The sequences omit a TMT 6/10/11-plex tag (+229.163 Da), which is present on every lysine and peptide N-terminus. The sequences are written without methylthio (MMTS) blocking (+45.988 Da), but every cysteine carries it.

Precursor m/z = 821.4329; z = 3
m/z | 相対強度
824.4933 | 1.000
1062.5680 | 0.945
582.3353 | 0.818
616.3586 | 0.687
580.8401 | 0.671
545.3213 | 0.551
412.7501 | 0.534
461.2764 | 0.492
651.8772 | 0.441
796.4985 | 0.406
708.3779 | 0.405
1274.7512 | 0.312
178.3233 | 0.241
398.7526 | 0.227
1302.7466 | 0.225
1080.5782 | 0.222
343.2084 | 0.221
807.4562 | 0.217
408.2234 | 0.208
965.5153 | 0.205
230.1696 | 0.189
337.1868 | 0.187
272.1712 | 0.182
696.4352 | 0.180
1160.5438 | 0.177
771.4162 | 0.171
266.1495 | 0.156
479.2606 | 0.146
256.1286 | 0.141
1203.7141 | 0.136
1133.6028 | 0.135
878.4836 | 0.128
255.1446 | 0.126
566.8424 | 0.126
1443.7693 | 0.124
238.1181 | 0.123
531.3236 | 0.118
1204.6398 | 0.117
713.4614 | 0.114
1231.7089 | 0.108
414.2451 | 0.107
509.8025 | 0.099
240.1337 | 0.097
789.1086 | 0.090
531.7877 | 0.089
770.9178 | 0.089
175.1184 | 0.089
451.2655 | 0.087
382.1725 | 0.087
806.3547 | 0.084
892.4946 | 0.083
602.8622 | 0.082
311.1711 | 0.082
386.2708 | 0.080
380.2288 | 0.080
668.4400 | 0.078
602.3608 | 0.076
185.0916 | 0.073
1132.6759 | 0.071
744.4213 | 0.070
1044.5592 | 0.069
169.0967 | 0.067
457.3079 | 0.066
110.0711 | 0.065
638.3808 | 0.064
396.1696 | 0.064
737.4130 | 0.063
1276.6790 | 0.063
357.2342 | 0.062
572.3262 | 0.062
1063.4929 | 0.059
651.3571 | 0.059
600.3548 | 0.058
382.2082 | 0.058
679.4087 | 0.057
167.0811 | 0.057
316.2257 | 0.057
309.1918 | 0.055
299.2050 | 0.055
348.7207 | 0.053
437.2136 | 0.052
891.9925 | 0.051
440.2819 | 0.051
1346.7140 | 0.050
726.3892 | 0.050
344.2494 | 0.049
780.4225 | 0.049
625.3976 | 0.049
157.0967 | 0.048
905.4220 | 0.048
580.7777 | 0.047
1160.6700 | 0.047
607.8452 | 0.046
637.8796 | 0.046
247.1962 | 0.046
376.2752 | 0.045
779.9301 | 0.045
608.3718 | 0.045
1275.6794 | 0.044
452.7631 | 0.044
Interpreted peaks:
157.0967 internal-VG
167.0811 internal-PS-H2O
169.0967 internal-AP
175.1184 y1
185.0916 internal-PS
230.1696 whole tag
238.1181 internal-APS-H2O
240.1337 internal-APA
255.1446 y2-NH3
256.1286 internal-APS
266.1495 internal-PPA
272.1712 y2
311.1711 internal-APAA
337.1868 internal-PPAA
343.2084 y3
348.7207 b5++
382.2082 internal-PAAAA
386.2708 b1
408.2234 internal-PPAAA
412.7501 b6++
414.2451 y4
440.2819 b2-NH3
452.7631 b7-NH3++
457.3079 b2
461.2764 b7++
479.2606 internal-PPAAAA
509.8025 b8++
531.7877 y12-H3PO4++
545.3213 b9++
572.3262 b10-NH3++
580.7777 y12++
580.8401 b10++
582.3353 y6
607.8452 b11-NH3++
608.3718 b4-NH3
616.3586 b11++
625.3976 b4
651.3571 y7-H3PO4
651.8772 b12++
668.4400 a5
679.4087 b5-NH3
696.4352 b5
708.3779 y8-H3PO4
770.9178 b15-NH3++
796.4985 a6
806.3547 y8
824.4933 b6
878.4836 y10-H3PO4
891.9925 b18-H3PO4++
892.4946 b18-H3PO4++ M+1
905.4220 y9
965.5153 y11-H3PO4
1062.5680 y12-H3PO4
1063.4929 y11
1132.6759 a10
1133.6028 y13-H3PO4
1160.5438 y12
1160.6700 b10
1203.7141 a11
1204.6398 y14-H3PO4
1231.7089 b11
1274.7512 a12
1275.6794 y15-H3PO4
1276.6790 y15-H3PO4 M+1
1302.7466 b12
1346.7140 y16-H3PO4
1443.7693 y17-H3PO4
Candidate: RAPAAQPPAAAAPSAVGS(ph)PAAAPR
Probability: 99%
Modifications: phosphorylation on S18
Formula: C101[13C]4H174N32[15N]O33P
Theoretical neutral mass: 2461.2794 Da
Intensity explained: 81%
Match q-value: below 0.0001
Precursor neutral mass: 2461.277 Da
Order taken from the database: P3-A4, S14-A15, G17-S18, P19-A20

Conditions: Sample species: Mus musculus. Sample conditions: strain: C57BL/6J; material: quadriceps muscle; extract: TiO2 phosphopeptide enrichment (acetyl-lysine flow-through); sex: female; mixed groups: young, aged, aged + Corylin, pooled reference. The sample was digested using trypsin. Recorded on Orbitrap Fusion Lumos.